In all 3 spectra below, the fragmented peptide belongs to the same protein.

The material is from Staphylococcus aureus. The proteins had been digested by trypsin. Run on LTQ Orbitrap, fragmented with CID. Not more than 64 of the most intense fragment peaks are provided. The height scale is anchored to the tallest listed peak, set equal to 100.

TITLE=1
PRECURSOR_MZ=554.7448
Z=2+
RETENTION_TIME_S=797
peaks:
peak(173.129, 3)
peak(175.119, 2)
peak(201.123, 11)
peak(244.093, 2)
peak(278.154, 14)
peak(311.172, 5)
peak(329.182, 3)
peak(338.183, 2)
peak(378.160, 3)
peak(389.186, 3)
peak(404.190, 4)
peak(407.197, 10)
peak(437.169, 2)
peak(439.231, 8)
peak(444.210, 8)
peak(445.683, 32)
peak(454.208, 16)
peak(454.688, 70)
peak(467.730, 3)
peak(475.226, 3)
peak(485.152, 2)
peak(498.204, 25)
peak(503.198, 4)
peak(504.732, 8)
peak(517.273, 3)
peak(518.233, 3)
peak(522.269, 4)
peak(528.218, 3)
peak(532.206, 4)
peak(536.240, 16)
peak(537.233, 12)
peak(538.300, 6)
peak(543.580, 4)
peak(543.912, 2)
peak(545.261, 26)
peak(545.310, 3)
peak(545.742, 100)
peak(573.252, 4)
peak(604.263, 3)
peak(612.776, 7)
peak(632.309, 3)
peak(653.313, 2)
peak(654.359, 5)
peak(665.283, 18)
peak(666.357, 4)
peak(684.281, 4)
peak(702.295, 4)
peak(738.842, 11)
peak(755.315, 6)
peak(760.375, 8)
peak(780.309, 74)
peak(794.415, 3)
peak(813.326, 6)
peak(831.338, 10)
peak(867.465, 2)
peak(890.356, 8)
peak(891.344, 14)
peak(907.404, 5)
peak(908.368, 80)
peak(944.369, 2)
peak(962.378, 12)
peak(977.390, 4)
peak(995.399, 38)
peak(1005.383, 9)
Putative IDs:
1. LSQDEEEMK, probability 99%
Labelled peaks:
173.129: a2
201.123: b2
244.093: internal QD
278.154: y2
311.172: b3-H2O
329.182: b3
389.186: y3-H2O
407.197: y3
444.210: b4
445.683: y7-H2O^2
454.688: y7^2
498.204: y8^2
518.233: y4-H2O
536.240: y4
545.261: a5
545.742: p-H2O^2
573.252: b5
665.283: y5
684.281: b6-H2O
702.295: b6
780.309: y6
813.326: b7-H2O
831.338: b7
890.356: y7-H2O
891.344: y7-NH3
908.368: y7
944.369: b8-H2O
962.378: b8
977.390: y8-H2O
995.399: y8

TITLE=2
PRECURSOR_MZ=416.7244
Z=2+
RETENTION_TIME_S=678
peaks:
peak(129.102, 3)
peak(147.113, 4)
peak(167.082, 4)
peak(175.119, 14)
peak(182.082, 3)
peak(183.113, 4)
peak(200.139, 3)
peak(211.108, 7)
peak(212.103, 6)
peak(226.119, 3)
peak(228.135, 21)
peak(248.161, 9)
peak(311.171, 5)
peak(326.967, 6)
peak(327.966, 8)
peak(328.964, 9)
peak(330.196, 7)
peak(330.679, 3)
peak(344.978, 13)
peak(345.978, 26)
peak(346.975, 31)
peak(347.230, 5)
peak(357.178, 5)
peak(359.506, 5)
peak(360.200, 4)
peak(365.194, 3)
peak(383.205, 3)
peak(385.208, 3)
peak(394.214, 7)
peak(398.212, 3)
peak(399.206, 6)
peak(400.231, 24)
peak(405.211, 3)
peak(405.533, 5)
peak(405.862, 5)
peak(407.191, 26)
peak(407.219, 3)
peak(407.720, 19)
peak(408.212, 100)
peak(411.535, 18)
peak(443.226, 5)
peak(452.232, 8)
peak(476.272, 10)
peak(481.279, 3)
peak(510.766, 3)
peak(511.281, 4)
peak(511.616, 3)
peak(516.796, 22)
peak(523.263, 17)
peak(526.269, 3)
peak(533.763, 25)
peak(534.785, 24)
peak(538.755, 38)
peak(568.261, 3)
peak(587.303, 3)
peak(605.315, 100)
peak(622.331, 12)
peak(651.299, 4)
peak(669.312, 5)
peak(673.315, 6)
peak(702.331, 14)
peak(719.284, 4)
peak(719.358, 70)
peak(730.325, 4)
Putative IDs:
1. INEEVTK, probability 99%
Labelled peaks:
129.102: y1-H2O
147.113: y1
200.139: a2
211.108: b2-NH3
228.135: b2
248.161: y2
347.230: y3
357.178: b3
407.720: p-H2O^2
408.212: p-NH3^2
476.272: y4
568.261: b5-NH3
587.303: y5-H2O
605.315: y5
669.312: b6-NH3
702.331: y6-NH3
719.358: y6

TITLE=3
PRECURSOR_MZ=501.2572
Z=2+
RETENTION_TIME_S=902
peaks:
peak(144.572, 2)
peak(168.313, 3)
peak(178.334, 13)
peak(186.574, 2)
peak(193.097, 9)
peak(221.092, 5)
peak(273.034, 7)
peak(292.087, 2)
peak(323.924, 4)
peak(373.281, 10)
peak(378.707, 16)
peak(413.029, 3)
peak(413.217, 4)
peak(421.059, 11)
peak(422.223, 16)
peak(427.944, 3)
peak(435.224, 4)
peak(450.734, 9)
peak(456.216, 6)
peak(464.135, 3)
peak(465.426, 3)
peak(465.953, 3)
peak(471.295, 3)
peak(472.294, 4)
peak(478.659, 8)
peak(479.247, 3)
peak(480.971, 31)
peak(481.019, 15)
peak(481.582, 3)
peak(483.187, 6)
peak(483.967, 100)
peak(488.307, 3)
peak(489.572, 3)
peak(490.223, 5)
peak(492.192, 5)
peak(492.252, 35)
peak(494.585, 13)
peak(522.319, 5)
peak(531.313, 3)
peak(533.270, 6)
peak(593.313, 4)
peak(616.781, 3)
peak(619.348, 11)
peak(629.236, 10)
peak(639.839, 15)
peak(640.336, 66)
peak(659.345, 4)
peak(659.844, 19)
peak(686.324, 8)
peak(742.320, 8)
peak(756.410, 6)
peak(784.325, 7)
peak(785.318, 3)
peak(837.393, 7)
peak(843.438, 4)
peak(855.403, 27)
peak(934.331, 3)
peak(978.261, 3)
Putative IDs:
1. TGSHMDLIK, probability 99%
Labelled peaks:
373.281: y3
378.707: y6^2
413.217: y7-H2O^2
422.223: y7^2
450.734: y8^2
488.307: y4
492.252: p-H2O^2
619.348: y5
629.236: b6
742.320: b7
756.410: y6
837.393: b8-H2O
843.438: y7
855.403: b8

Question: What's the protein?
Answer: Probable malate:quinone oxidoreductase 1 (mqo1, P65421).

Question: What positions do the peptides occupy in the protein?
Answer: LSQDEEEMK (147-155), TGSHMDLIK (329-337), INEEVTK (481-487).

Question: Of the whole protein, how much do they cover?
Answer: covered=25; length=492 residues; coverage=5%